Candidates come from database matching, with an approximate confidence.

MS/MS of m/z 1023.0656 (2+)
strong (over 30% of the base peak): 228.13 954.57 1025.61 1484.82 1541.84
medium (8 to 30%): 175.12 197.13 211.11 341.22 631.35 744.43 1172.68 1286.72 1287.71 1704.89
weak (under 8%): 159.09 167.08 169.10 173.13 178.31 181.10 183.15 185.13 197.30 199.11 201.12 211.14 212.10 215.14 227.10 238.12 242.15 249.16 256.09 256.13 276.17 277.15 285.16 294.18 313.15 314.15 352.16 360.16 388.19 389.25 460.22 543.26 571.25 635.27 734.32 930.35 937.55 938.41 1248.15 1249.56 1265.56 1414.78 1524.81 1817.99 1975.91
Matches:
#1 VQLYGPTNFAPIINQITR [99%]
Formula: C94H149N25O26; Explained intensity: 79%; Bonds covered: 13 of 17; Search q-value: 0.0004; Observed mass: 2044.117 Da
Ion assignments:
y(1): 175.12
y(2): 276.17
y(3): 389.25
y(5): 631.35
y(6): 744.43
y(8): 954.57
y(9): 1025.61
y(10): 1172.68
y(11): 1286.72
y(13): 1484.82
y(14): 1541.84
y(15): 1704.89
y(16): 1817.99
b(2): 228.13
b(3): 341.22
b(13): 1414.78
y(8)-NH3: 937.55
y(14)-NH3: 1524.81
b(2)-NH3: 211.11
internal AP: 169.10
internal PT-H2O: 181.10
internal PI-CO: 183.15
internal IT-H2O: 197.13
internal PT: 199.11
internal PI: 211.14
internal IT: 215.14
internal GPT-H2O: 238.12
internal QL: 242.15
internal LY-CO: 249.16
internal GPT: 256.13
internal LY: 277.15
internal PTNF: 460.22

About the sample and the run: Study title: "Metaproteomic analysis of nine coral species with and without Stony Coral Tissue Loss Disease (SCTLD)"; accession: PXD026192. Experimental condition: organism: Meandrina meandrites; material: coral nubbin (tissue with skeleton). Digestion of the proteins employed trypsin. MS instrument: Orbitrap Fusion Lumos.